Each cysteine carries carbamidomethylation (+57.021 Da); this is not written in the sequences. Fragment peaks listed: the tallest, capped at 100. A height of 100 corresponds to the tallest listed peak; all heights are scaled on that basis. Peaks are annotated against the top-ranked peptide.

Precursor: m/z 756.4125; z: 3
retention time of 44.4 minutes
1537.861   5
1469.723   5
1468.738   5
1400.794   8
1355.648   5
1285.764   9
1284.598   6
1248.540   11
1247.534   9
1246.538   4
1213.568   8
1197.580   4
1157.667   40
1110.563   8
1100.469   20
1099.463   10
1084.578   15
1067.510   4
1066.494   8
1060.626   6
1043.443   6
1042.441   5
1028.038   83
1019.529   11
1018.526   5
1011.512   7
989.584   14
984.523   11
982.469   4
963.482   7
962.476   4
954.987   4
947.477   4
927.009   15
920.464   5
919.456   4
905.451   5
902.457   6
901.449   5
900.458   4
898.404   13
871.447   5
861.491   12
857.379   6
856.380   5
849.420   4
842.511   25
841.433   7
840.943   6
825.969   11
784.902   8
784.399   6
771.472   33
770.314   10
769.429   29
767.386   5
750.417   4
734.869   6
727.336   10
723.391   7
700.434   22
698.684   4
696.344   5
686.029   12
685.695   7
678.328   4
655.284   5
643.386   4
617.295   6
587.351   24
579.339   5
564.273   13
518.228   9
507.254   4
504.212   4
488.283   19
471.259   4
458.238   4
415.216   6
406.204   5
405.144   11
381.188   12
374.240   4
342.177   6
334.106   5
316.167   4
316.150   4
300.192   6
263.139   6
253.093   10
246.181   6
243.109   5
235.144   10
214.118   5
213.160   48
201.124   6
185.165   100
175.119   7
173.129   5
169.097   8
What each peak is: 185.165 a2; 1028.038 y19++; 213.160 b2; 1157.667 y11; 771.472 y7; 769.429 y14++; 842.511 y8; 587.351 y5; 700.434 y6; 488.283 y4; 1084.578 y20++; 927.009 y17++; 989.584 y9; 381.188 int HDK; 686.029 y19+++ M+1; 861.491 y16++; 405.144 int SDMA; 825.969 y15++; 984.523 y18++; 1019.529 y19-NH3++; 253.093 int HD; 1285.764 y12; 1400.794 y13; 169.097 int PA; 1110.563 b10; 784.902 b15++ M+1; 685.695 y19+++; 723.391 y20+++; 246.181 y2; 415.216 b4; 840.943 b16++; 201.124 int LS; 342.177 int VNQ; 617.295 b6; 784.399 b15++; 300.192 b3; 334.106 int SDM; 579.339 y11++; 243.109 int NQ; 214.118 int VN; 1537.861 y14; 173.129 int LS-CO; 471.259 y4-NH3; 374.240 y3; 982.469 b9; 643.386 y12++; 458.238 int PAFAA; 316.150 int LSD; 316.167 int MAI
Candidate sequences: {"VLSDMAIHDKPAFAAIVNQVK": 0.99}
Calculated mass: 2266.2144 Da; Precursor mass error: +0.6 ppm; Cleavages seen: 18 of 20; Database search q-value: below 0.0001; Measured neutral mass: 2266.216 Da
Likely also present: YVAEGTPTVVFGGEEYGTGSSR (3+), giving 175.119 y1; 263.139 b2; 406.204 y4; 507.254 y5; 564.273 y6; 727.336 y7; 856.380 y8; 1042.441 y10; 1099.463 y11; 1246.538 y12

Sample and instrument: The sample was taken from Cupriavidus necator H16. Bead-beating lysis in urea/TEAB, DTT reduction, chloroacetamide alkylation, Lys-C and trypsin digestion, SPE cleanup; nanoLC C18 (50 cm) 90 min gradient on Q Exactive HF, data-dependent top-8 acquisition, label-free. Conditions of this sample: strain: H16 (DSM 428); genome: GCA_000009285.2; material: whole cells; setting: chemostat steady state; medium: minimal medium, ammonium limitation (fructose carbon source); dilution rate: 0.20 per hour. Cleaved with trypsin. The spectra come from Q Exactive HF, and fragmentation was by HCD.